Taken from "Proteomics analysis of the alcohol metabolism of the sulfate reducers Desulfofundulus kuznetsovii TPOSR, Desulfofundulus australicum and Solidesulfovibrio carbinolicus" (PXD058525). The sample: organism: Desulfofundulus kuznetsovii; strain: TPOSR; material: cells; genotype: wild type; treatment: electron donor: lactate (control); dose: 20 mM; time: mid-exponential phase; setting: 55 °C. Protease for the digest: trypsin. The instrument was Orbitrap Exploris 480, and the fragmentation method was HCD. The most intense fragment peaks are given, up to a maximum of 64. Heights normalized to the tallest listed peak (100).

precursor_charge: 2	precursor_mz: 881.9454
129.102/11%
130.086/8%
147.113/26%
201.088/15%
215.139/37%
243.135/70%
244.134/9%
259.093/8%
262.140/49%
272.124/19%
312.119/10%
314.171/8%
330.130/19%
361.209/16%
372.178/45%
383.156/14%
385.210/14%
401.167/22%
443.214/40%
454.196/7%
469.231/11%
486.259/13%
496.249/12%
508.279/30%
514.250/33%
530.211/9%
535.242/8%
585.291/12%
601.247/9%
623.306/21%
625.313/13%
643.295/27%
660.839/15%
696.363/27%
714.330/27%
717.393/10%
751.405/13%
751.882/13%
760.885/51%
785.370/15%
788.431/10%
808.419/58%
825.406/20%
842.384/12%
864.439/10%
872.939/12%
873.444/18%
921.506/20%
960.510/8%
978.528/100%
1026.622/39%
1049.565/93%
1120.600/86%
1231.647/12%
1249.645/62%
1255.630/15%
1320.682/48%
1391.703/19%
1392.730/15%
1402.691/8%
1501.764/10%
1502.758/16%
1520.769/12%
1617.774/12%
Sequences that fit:
1. LEEAAEAAGLGKDFVDK 0.99
Formula: C77H123N19O28
Calculated mass: 1761.8785 Da
Explained intensity: 83%
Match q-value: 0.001
Neutral mass: 1761.876 Da
Residues the ladder does not order: none
Labelled peaks: 129.102 -> y(1)-H2O+, 130.086 -> y(1)-NH3+, 147.113 -> y(1)+, 201.088 -> EA internal, 215.139 -> a(2)+, 243.135 -> b(2)+, 259.093 -> EE internal, 262.140 -> y(2)+, 272.124 -> EAA internal, 312.119 -> EEA-H2O internal, 330.130 -> EEA internal, 361.209 -> y(3)+, 372.178 -> b(3)+, 401.167 -> EEAA internal, 443.214 -> b(4)+, 486.259 -> a(5)+, 508.279 -> y(4)+, 514.250 -> b(5)+, 623.306 -> y(5)+, 643.295 -> b(6)+, 660.839 -> y(13)++, 696.363 -> y(14)++, 714.330 -> b(7)+, 751.405 -> y(6)+, 751.882 -> y(15)-H2O++, 760.885 -> y(15)++, 785.370 -> b(8)+, 808.419 -> y(7)+, 825.406 -> y(16)++, 842.384 -> b(9)+, 872.939 -> prec-H2O++, 873.444 -> prec-NH3++, 921.506 -> y(8)+, 960.510 -> y(9)-H2O+, 978.528 -> y(9)+, 1049.565 -> y(10)+, 1120.600 -> y(11)+, 1249.645 -> y(12)+, 1255.630 -> b(13)+, 1320.682 -> y(13)+, 1402.691 -> b(14)+, 1501.764 -> b(15)+, 1502.758 -> y(15)-H2O+, 1520.769 -> y(15)+